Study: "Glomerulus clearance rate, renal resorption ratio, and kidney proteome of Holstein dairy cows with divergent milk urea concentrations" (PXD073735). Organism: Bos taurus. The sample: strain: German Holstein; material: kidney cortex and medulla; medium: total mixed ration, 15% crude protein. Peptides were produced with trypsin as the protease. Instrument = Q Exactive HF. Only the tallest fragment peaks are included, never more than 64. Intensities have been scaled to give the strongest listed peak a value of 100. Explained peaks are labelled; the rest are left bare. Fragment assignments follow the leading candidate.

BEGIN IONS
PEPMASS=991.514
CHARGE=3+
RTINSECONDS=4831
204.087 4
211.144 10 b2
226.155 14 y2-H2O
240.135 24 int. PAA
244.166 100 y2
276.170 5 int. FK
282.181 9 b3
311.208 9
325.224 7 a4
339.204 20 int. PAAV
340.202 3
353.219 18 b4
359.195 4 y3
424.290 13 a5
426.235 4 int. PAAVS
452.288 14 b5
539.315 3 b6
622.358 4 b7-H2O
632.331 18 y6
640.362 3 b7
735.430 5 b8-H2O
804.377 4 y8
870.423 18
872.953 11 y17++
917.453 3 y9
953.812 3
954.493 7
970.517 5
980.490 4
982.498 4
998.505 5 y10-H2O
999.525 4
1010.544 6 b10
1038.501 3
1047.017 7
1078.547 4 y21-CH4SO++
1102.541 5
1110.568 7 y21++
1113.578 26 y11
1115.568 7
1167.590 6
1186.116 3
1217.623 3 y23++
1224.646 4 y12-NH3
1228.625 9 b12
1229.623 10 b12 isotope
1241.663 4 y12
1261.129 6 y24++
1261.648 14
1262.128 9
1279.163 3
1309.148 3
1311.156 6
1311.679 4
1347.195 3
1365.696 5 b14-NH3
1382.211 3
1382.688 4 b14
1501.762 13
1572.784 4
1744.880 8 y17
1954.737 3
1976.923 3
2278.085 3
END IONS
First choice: LPAAVSTLQEM(+15.99)APGTTFKPVIGDSSVDPK
Estimated probability: 99%
Formula: C131H214N32O44S
Theoretical neutral mass: 2971.5212 Da
Bonds covered: 17 of 28
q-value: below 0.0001
Order not shown by the fragments: L1-P2, Q9-E10, M11-A12, P13-G14, T15-F17, P19-V20, G22-D23, S24-V26, P28-K29